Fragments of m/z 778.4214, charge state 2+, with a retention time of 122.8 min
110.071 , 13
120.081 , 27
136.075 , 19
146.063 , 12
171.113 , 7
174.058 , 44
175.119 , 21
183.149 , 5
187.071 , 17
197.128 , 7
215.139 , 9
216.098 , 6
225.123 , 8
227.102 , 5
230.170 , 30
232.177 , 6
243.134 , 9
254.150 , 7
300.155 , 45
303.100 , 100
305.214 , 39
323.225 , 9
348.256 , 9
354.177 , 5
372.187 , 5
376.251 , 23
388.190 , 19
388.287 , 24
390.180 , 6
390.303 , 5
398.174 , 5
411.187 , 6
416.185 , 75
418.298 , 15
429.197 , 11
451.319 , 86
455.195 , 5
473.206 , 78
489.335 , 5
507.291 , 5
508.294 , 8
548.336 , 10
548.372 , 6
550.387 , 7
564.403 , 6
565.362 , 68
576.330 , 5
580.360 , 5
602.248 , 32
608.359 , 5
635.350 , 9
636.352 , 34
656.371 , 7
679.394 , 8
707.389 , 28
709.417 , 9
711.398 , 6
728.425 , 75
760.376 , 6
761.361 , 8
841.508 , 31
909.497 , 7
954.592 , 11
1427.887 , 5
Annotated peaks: 136.075 -> Imm-Y | 146.063 -> a(1)+ | 171.113 -> int LG | 174.058 -> b(1)+ | 187.071 -> int GE | 215.139 -> int EL-CO | 225.123 -> int EL-H2O | 243.134 -> int EL | 300.155 -> int ELG | 303.100 -> b(2)+ | 305.214 -> cleaved tag | 388.190 -> a(3)+ | 398.174 -> b(3)-H2O+ | 416.185 -> b(3)+ | 429.197 -> int ELGE | 451.319 -> y(1)+ | 455.195 -> b(4)-H2O+ | 473.206 -> b(4)+ | 548.336 -> y(2)-NH3+ | 565.362 -> y(2)+ | 602.248 -> b(5)+ | 711.398 -> y(3)-NH3+ | 728.425 -> y(3)+ | 841.508 -> y(4)+ | 954.592 -> y(5)+
Ranked matches:
1. [Acetyl]-MELGELLYNK[TMTpro] | 99%
Molecular formula: C64[13C]7H115N13[15N]2O21S | Monoisotopic mass: 1554.8288 Da | Precursor mass error: -0.4 ppm | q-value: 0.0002 | Species: Mus musculus | Neutral mass: 1554.828 Da | Order not fixed by the main ion series: none

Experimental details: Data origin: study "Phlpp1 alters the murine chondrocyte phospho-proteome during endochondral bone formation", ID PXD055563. Sample origin: Mus musculus. The sample: material: chondrocytes; extract: total protein (unenriched); fraction: 03. Proteolytic enzyme: trypsin. Mass spectrometer: Orbitrap Fusion Lumos.